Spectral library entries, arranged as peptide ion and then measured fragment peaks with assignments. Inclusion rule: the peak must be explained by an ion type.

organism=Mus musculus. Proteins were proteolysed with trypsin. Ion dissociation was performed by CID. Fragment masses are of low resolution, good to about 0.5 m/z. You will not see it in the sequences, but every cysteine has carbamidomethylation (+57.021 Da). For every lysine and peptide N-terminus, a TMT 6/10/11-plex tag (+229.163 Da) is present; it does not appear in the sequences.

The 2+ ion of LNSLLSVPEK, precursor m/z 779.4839
	376.33,680 (y1)
	457.31,189 (b2)
	542.49,213 (y8-H2O++)
	602.41,999 (y3)
	603.45,216 (y3 isotope)
	657.51,245 (b4)
	701.58,336 (y4)
	788.62,225 (y5)
	857.63,439 (b6)
	901.74,334 (y6)
	938.68,780 (b7-H2O)
	956.74,554 (b7)
	1215.90,239 (y9)
Estimated probability: 0.99

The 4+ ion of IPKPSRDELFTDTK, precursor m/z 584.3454
	343.29,116 (b1)
	376.26,98 (y1)
	399.43,74 (b3++)
	452.12,73 (y9+++)
	477.37,444 (y2)
	478.42,83 (y2 isotope)
	580.15,172 (p-H2O++++)
	592.44,107 (y3)
	620.28,999 (b12+++)
	664.96,802 (y13+++)
	693.50,121 (y4)
	720.95,115 (y10++)
	748.13,89 (b9++)
	821.83,108 (b10++)
	840.48,71 (y5)
	929.82,124 (b12++)
Estimated probability: 0.99